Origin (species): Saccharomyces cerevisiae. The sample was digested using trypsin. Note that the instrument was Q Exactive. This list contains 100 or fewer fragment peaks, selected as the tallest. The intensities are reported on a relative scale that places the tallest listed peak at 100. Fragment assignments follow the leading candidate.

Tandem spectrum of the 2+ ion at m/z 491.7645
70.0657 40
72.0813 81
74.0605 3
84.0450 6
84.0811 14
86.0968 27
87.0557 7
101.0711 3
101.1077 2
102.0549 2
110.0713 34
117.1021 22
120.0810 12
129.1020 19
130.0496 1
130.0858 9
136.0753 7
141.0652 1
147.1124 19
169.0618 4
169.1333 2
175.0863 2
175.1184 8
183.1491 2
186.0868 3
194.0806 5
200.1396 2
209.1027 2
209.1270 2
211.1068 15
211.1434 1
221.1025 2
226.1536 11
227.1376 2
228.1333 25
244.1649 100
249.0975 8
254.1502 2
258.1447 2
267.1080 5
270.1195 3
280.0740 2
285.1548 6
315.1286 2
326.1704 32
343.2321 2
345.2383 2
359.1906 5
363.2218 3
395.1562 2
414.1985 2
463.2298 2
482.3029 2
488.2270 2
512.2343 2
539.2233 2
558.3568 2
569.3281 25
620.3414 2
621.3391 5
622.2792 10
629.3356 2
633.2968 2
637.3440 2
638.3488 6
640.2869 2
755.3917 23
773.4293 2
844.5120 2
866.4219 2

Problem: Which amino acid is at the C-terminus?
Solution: Lysine, written K.

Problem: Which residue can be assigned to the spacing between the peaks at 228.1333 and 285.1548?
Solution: The separation is 57.0215, consistent with glycine (G) at residue mass 57.0215.

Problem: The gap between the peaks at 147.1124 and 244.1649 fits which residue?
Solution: Taking the difference yields 97.0525, in agreement with proline (P), residue mass 97.0528.

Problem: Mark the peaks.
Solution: 244.1649 = y2 | 72.0813 = immonium V | 70.0657 = immonium P | 326.1704 = int. PLD | 86.0968 = immonium L/I | 569.3281 = y5 | 228.1333 = b2 | 755.3917 = y7 | 129.1020 = y1-H2O | 147.1124 = y1 | 211.1068 = b2-NH3 | 84.0811 = immonium K-NH3 | 226.1536 = y2-H2O | 130.0858 = y1-NH3 | 84.0450 = immonium E-H2O | 285.1548 = b3 | 359.1906 = y3 | 101.0711 = immonium Q | 186.0868 = int. QG | 414.1985 = b4 | 315.1286 = int. QGE | 200.1396 = a2 | 866.4219 = y8-NH3 | 227.1376 = y2-NH3 | 102.0549 = immonium E | 101.1077 = immonium K | 183.1491 = int. PL-CO | 211.1434 = int. PL

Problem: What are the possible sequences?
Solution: VQGEPLDPK
Probability correct: 99%

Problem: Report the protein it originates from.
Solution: Mannosyl-oligosaccharide glucosidase (CWH41, P53008), residues 140 to 148.

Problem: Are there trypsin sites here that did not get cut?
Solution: Zero missed sites.